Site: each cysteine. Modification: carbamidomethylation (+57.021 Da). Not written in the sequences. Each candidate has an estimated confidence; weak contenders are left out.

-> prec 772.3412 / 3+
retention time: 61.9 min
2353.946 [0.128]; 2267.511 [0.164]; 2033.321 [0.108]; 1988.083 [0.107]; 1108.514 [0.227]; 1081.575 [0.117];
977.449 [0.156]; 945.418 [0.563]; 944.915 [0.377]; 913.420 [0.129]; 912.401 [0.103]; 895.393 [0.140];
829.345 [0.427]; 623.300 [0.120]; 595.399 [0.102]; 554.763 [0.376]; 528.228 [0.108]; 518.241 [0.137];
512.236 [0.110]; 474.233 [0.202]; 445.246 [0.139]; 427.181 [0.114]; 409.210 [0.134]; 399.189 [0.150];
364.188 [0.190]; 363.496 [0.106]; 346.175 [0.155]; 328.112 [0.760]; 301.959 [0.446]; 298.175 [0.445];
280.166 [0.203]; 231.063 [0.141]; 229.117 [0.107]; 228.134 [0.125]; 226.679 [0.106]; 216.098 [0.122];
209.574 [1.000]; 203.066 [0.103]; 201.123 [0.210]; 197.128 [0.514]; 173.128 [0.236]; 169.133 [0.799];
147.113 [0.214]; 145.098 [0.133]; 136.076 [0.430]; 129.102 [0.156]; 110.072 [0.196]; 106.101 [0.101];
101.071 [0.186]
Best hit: DDPVTLQYCDPQHIDSM(ox)HK
Reliability: very likely, 90%
PTMs: oxidation on M17 | Theoretical neutral mass: 2313.9994 Da | Cleavages seen: 7 of 18 | Measured neutral mass: 2314.002 Da
Fragment annotation: 101.071 = imm. Q | 110.072 = imm. H | 129.102 = y1-H2O | 136.076 = imm. Y | 147.113 = y1 | 203.066 = a2 | 231.063 = b2 | 280.166 = internal PVT-H2O | 298.175 = internal PVT | 328.112 = b3 | 399.189 = a4 | 427.181 = b4 | 518.241 = y4 | 528.228 = b5 | 554.763 = y9++ | 623.300 = b6-H2O | 829.345 = y13-NH3++ | 944.915 = y15++ | 945.418 = y15++ iso1 | 1108.514 = y9

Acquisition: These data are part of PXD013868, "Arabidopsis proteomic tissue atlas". Sample: Arabidopsis thaliana. Conditions of this sample: strain: Columbia-0; genotype: wild type. The proteins underwent trypsin digestion. These are HCD spectra acquired on Q Exactive HF.